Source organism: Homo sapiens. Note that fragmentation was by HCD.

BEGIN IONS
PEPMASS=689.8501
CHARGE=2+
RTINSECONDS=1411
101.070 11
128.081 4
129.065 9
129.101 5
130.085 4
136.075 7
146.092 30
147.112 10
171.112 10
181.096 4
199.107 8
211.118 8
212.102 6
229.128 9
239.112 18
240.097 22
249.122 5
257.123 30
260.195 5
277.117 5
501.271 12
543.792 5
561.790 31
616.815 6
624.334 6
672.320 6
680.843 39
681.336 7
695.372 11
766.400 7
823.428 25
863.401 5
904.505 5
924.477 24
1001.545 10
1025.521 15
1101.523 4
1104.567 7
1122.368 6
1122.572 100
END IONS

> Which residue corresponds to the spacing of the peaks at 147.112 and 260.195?
A gap of 113.083 fits leucine or isoleucine (L/I), residue mass 113.084.

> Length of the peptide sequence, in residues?
Its length is 14 residues.

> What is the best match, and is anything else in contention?
1. QQPTTGAASGGYIK (99%)

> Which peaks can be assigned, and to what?
y1 +K 147.112, y2 +I 260.195, y6 624.334, y7 +A 695.372, y8 +A 766.400, y9 +G 823.428, y10 +T 924.477, y11 +T 1025.521, y12 +P 1122.572, y12^2 561.790, b2 +QQ 257.123, y1-H2O 129.101, y1-NH3 130.085, y12-H2O 1104.567, y13-H2O^2 616.815, b2-H2O 239.112, b2-NH3 240.097, a1 101.070, a2 229.128, precursor-H2O^2 680.843, precursor-NH3^2 681.336, int(GA) 129.065, int(PT-CO) 171.112, int(PT-H2O) 181.096, int(PT) 199.107, immonium Y 136.075

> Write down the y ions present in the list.
y1, y2, y6, y7, y8, y9, y10, y11 and y12.

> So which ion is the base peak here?
m/z 1122.572 is identified as y12, representing the last 12 residues (PTTGAASGGYIK), charge 1+.

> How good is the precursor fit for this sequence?
Calculated m/z: 689.8517; error: -2.3 ppm.